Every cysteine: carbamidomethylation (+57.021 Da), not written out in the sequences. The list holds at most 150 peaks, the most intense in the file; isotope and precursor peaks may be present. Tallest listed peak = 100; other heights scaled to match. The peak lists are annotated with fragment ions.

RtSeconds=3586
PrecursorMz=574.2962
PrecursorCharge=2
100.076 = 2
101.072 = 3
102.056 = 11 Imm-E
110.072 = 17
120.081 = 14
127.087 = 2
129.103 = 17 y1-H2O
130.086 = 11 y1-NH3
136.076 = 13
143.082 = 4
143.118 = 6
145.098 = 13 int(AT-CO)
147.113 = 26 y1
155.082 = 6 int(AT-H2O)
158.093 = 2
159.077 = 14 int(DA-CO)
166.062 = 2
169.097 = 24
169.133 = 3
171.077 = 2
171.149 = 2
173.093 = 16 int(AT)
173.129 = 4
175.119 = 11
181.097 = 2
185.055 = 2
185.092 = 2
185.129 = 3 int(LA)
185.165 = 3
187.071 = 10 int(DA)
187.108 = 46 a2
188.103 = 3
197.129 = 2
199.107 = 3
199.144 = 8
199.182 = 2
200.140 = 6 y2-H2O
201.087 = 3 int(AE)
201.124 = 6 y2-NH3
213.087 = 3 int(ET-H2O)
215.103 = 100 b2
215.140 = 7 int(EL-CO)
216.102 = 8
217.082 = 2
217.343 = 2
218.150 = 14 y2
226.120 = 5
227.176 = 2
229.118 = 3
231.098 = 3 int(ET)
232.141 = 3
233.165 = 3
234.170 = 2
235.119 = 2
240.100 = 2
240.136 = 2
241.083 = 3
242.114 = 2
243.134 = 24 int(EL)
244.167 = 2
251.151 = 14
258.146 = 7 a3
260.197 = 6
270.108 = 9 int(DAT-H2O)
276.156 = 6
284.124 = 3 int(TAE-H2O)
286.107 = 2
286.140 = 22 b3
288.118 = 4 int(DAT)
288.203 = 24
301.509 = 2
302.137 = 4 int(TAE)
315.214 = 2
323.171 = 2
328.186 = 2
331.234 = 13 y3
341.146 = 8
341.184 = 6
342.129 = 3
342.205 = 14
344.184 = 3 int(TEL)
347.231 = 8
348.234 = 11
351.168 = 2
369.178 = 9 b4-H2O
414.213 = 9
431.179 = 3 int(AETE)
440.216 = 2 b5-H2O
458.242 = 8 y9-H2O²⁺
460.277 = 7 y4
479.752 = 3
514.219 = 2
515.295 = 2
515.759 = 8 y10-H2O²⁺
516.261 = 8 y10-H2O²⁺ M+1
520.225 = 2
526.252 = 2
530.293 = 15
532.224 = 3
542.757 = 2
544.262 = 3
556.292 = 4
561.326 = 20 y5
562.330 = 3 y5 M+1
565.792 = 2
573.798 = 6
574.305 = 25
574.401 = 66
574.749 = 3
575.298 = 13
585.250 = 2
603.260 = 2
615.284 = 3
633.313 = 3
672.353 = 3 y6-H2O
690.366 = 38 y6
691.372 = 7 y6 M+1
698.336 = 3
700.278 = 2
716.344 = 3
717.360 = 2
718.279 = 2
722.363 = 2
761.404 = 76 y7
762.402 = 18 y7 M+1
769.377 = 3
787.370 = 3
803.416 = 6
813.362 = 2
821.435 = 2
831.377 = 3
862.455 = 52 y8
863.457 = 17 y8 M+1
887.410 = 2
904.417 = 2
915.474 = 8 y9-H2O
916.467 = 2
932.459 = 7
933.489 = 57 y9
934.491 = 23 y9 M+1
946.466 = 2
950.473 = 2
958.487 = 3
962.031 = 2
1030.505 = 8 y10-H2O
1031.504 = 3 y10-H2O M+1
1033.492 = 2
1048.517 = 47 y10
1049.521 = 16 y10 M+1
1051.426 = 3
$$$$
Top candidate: VDATAETELAK, probability 99%
Modifications: none; Matched intensity: 62%

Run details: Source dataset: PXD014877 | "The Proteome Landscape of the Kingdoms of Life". Automated in-StageTip (PreOmics iST) lysis, reduction and alkylation at 95 °C, trypsin/LysC digestion; eukaryotic peptides fractionated into 8 high-pH reversed-phase fractions; nanoLC on uPAC micropillar columns, label-free DDA on Q Exactive HF-X. Sample details: organism: Gallus gallus; fraction: high-pH fraction 7. The proteins had been digested by trypsin. How were the ions fragmented? By HCD.